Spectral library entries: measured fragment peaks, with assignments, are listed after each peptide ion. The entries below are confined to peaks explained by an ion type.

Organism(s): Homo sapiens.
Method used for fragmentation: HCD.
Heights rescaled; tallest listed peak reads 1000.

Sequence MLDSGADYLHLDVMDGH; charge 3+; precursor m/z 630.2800
    [110.072, 252] = immonium H
    [136.076, 106] = immonium Y
    [156.077, 358] = y1+
    [213.099, 248] = y2+
    [217.137, 1000] = a2+
    [245.132, 172] = b2+
    [328.126, 163] = y3+
    [331.125, 82] = internal-DSGA
    [360.159, 66] = b3+
    [459.163, 82] = y4+
    [462.208, 78] = y8++
    [558.234, 106] = y5+
    [600.282, 56] = y10++
    [673.261, 153] = y6+
    [721.821, 89] = y13++
    [765.342, 126] = y14++
    [768.339, 59] = y7-H2O+
    [786.347, 167] = y7+
    [822.853, 235] = y15++
    [923.403, 267] = y8+
    [1036.497, 100] = y9+
Est. probability: 99%